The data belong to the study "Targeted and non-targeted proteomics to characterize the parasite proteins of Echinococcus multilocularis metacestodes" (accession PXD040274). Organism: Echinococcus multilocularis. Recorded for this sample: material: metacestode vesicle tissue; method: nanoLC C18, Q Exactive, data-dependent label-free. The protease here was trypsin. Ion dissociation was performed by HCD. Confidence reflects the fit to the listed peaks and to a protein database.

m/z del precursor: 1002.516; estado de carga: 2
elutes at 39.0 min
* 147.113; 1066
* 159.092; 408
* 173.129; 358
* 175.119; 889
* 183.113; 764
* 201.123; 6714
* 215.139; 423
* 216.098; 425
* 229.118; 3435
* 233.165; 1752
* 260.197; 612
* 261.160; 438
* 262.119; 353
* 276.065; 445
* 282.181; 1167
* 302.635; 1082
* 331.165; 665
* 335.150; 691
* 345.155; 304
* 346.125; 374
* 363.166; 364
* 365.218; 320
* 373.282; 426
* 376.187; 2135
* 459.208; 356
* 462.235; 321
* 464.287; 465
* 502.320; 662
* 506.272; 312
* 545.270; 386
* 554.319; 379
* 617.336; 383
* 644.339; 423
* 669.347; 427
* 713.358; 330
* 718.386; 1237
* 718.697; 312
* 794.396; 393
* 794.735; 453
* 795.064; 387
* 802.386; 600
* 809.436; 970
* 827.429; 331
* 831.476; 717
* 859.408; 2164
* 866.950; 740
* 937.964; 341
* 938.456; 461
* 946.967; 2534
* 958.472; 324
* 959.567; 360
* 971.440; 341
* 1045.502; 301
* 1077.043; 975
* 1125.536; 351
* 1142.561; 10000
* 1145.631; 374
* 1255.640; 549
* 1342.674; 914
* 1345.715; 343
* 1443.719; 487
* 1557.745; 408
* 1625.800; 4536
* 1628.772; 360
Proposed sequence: VTVFNTSIPSVGPGALEC(cam)R - high, 99%
PTMs: carbamidomethylation on C18
Molecular formula: C87H142N24O28S
Explained intensity: 47%
From protein: Protein transport protein Sec24B (EmuJ_000818400, A0A068Y7W0)
Protein positions: 673-691
Organism: Echinococcus multilocularis
Neutral mass: 2003.017 Da
Ion assignments: 173.129 -> a2, 175.119 -> y1, 183.113 -> b2-H2O, 201.123 -> b2, 216.098 -> internal-NT, 262.119 -> internal-FN, 282.181 -> b3-H2O, 335.150 -> y2, 345.155 -> internal-FNT-H2O, 363.166 -> internal-FNT, 462.235 -> internal-TVFN, 644.339 -> b6-H2O, 713.358 -> y14-H2O 2+, 802.386 -> y7, 859.408 -> y8, 958.472 -> y9, 1045.502 -> y10, 1125.536 -> y11-NH3, 1142.561 -> y11, 1145.631 -> b11, 1255.640 -> y12, 1342.674 -> y13, 1443.719 -> y14, 1557.745 -> y15